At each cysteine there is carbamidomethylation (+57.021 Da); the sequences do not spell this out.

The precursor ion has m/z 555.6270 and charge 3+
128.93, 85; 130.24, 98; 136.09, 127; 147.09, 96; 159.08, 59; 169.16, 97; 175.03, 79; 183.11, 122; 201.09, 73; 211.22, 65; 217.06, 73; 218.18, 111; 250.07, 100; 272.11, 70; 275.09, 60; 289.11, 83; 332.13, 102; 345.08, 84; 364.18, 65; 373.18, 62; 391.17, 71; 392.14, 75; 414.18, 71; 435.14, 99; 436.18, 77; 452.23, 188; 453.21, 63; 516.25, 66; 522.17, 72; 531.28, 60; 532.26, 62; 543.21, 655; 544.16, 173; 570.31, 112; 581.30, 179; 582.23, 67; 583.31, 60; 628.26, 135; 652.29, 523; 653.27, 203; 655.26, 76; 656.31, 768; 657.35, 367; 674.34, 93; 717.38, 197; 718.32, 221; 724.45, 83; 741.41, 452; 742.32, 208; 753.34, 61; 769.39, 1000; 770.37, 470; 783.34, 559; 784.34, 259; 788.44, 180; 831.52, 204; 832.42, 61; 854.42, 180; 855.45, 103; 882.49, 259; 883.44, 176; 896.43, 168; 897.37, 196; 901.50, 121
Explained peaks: 136.09 is Y immonium; 147.09 is y1; 201.09 is y2-17; 218.18 is y2; 289.11 is y3; 392.14 is y7^2+; 414.18 is b3; 452.23 is y4; 453.21 is y4 13C; 543.21 is b4; 544.16 is b4 13C; 581.30 is y5; 582.23 is y5 13C; 652.29 is y6; 653.27 is y6 13C; 656.31 is b5; 657.35 is b5 13C; 724.45 is b12^2+; 741.41 is a6; 769.39 is b6; 770.37 is b6 13C; 783.34 is y7; 784.34 is y7 13C; 882.49 is b7; 883.44 is b7 13C; 896.43 is y8
Candidate sequences:
- RQEELLLMAEYAAK [99%]
Elemental formula: C73H121N19O23S | Precursor error: -0.7 ppm | Cleavages seen: 11 of 13 | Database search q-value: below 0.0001 | Measured neutral mass: 1663.859 Da | Residues the ladder does not order: R1-E3

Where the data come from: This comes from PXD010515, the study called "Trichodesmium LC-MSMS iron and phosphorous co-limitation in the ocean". Sample species: Trichodesmium erythraeum IMS101. Experimental condition: strain: IMS101. Proteins were digested with trypsin. Data acquired on Orbitrap Fusion. Expect fragment mass errors of up to 0.5 m/z.